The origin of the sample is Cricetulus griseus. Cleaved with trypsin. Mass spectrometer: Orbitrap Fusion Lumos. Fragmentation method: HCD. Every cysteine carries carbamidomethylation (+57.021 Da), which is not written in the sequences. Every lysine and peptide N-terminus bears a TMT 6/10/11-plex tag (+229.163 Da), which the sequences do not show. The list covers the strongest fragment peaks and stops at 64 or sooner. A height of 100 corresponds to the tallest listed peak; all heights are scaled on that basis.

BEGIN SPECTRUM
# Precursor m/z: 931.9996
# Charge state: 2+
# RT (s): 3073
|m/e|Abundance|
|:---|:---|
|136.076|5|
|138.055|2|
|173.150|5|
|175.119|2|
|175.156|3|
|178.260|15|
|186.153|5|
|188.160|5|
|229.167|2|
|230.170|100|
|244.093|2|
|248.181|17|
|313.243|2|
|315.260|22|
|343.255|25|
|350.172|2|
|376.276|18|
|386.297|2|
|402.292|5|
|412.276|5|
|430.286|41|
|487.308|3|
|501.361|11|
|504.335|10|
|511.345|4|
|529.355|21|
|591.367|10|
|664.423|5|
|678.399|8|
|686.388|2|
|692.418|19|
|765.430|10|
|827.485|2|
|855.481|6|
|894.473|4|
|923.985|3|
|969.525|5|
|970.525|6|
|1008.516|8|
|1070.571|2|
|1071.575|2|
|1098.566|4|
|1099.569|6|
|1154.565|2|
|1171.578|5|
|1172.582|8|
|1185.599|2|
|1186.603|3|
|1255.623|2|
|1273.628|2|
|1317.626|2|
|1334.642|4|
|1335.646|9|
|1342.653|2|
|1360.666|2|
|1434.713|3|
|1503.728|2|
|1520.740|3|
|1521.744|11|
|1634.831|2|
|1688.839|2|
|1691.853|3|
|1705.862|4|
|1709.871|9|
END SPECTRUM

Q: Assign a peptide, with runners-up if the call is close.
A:
* ISVYYNESSSQK (near certain)

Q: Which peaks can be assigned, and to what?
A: 376.276: y1 | 504.335: y2 | 591.367: y3 | 678.399: y4 | 765.430: y5 | 894.473: y6 | 1008.516: y7 | 1171.578: y8 | 1334.642: y9 | 1520.740: y11 | 343.255: b1 | 430.286: b2 | 529.355: b3 | 692.418: b4 | 855.481: b5 | 969.525: b6 | 1098.566: b7 | 1185.599: b8 | 487.308: y2-NH3 | 1317.626: y9-NH3 | 1503.728: y11-NH3 | 412.276: b2-H2O | 511.345: b3-H2O | 315.260: a1 | 402.292: a2 | 501.361: a3 | 664.423: a4 | 827.485: a5 | 1070.571: a7 | 244.093: int(NE) | 350.172: int(SVY) | 136.076: imm Y | 230.170: tag ion | 970.525: b6 iso1 | 1071.575: a7 iso1 | 1186.603: b8 iso1

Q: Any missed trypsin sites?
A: None present.

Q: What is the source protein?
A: Tubulin beta chain (Tubb6, Q4F888), residues 47 to 58.